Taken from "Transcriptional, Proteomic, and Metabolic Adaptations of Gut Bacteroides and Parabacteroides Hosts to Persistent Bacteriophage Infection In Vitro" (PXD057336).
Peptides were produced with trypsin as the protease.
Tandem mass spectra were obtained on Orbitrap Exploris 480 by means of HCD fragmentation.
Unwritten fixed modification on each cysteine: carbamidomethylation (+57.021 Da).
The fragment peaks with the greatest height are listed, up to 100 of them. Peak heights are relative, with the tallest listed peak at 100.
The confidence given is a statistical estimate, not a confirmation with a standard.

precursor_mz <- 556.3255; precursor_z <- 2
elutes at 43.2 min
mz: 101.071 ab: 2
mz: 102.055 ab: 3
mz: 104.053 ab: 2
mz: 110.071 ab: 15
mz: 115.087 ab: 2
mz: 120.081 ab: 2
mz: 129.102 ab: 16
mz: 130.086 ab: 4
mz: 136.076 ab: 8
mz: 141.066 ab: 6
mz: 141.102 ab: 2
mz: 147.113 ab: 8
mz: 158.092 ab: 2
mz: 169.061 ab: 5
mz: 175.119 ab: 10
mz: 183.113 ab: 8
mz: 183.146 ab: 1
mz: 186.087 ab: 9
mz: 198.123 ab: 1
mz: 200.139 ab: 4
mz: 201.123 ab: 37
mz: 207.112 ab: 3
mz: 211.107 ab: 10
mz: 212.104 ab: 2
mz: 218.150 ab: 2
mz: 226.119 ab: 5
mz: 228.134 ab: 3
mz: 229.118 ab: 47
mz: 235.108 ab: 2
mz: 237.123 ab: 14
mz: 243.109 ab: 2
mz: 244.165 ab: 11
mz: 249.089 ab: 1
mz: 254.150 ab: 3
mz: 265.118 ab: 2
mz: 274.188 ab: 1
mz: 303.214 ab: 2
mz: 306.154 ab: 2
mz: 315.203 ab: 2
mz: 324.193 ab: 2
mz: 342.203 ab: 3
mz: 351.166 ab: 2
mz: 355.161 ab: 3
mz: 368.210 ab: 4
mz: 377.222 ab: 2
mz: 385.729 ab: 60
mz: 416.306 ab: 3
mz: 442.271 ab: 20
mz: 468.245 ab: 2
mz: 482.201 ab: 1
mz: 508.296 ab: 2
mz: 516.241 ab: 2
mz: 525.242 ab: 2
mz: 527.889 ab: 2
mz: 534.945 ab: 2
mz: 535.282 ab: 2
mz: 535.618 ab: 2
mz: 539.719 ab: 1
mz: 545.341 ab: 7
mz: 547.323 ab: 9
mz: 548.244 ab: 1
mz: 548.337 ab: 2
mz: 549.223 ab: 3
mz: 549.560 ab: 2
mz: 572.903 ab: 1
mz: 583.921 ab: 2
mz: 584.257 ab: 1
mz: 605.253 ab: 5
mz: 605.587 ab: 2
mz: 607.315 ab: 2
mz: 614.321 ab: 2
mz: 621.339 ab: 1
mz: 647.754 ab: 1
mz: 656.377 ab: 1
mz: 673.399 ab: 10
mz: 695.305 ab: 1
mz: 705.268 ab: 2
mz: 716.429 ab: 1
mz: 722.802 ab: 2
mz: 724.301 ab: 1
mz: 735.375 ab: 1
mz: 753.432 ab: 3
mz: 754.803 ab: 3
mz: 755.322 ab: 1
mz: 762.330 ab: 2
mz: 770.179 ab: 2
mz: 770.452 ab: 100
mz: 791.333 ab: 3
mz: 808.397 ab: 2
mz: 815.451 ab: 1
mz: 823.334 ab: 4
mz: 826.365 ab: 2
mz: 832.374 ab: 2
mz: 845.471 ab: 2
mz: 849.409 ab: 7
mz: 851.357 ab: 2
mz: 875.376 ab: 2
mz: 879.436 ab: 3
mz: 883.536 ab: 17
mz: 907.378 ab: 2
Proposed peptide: EVLPQEIKR
Est. probability: 99%
Neutral mass: 1110.636 Da
Stretches of unproven order: E1-V2, E6-I7
Interpreted peaks: [(101.071, "imm Q"), (102.055, "a(1)"), (158.092, "y(1)-NH3"), (175.119, "y(1)"), (198.123, "int. PQ-CO"), (201.123, "a(2)"), (211.107, "b(2)-H2O"), (226.119, "int. PQ"), (229.118, "b(2)"), (303.214, "y(2)"), (324.193, "b(3)-H2O"), (342.203, "b(3)"), (355.161, "int. PQE"), (385.729, "y(6)^2+"), (442.271, "y(7)^2+"), (468.245, "int. LPQE"), (545.341, "y(4)"), (547.323, "prec-H2O^2+"), (656.377, "y(5)-NH3"), (673.399, "y(5)"), (753.432, "y(6)-NH3"), (770.452, "y(6)"), (883.536, "y(7)")]